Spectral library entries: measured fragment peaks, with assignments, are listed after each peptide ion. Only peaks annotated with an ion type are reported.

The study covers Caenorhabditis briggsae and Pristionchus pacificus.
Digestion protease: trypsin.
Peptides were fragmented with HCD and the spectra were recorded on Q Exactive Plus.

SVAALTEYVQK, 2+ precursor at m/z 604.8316
84.045 6 immonium E-18
84.081 11 immonium K-17
86.097 48 immonium L/I
102.056 9 immonium E
115.087 5 internal AA-28
129.102 22 y1-18
130.087 7 y1-17
136.076 15 immonium Y
143.082 7 internal AA
143.118 6 internal VA-28
147.113 18 y1
159.113 100 a2
171.113 7 internal VA
187.108 72 b2
228.134 4 internal VQ
240.135 4 b3-18
256.166 4 internal AAL
257.162 5 y2-18
258.145 39 b3
275.171 10 y2
311.174 6 b4-18
329.183 18 b4
374.242 7 y3
537.307 7 y4
666.346 11 y5
767.393 33 y6
880.477 22 y7
951.519 20 y8
1022.552 40 y9
Est. probability: 0.99

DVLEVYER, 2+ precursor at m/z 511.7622
72.082 23 immonium V
84.045 4 immonium E-18
86.097 73 immonium L/I
88.040 5 a1
102.055 4 immonium E
136.076 17 immonium Y
175.119 16 y1
187.108 100 a2
215.103 52 b2
215.137 13 internal LE-28
243.133 16 internal LE
293.112 2 internal YE
304.160 4 y2
328.186 11 b3
339.164 3 y5-18^2
404.712 4 y6^2
457.227 3 b4
467.225 18 y3
566.294 34 y4
677.323 5 y5-18
695.336 45 y5
808.419 60 y6
Est. probability: 0.99

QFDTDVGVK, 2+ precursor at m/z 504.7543
72.082 65 immonium V
74.061 6 immonium T
84.045 20 immonium Q-17
84.081 27 immonium K-17
88.040 10 immonium D
101.071 19 a1
120.081 38 immonium F
129.102 35 y1-18
130.086 22 y1-17
147.113 59 y1
246.181 8 y2
248.139 14 a2
258.124 6 b2-18
259.108 20 b2-17
303.203 25 y3
374.137 8 b3-17
402.271 30 y4
475.186 6 b4-17
495.748 100 precursor-18^2
517.298 19 y5
589.228 14 b5-18
618.346 26 y6
715.356 7 y7-18
733.372 45 y7
745.316 8 b7-18
880.435 6 y8
Est. probability: 0.99